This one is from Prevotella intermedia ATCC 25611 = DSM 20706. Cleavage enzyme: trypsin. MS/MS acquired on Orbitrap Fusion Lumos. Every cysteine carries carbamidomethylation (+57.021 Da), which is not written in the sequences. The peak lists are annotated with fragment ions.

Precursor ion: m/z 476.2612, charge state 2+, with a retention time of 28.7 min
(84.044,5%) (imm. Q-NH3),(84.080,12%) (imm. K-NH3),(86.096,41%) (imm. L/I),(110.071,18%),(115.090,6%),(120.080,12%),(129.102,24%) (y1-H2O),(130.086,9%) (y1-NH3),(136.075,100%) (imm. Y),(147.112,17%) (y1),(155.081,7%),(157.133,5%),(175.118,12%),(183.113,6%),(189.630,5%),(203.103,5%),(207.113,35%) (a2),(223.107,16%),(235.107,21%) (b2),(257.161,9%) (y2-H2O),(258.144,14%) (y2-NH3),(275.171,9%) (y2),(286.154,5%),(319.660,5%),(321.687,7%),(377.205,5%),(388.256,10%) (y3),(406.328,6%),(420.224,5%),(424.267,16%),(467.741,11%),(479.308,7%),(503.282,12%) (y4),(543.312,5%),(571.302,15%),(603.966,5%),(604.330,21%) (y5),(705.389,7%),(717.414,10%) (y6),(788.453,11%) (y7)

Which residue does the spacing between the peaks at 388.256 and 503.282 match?
The observed gap, 115.026, agrees with the residue mass of aspartate (D), 115.027.

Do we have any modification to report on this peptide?
No reportable modification.

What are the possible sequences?
YAITDIQK
P(correct): 99%

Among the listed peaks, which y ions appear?
y1, y2, y3, y4, y5, y6 and y7.

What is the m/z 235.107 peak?
The peak at m/z 235.107 belongs to b2, i.e. the first 2 residues (YA), charge 1+.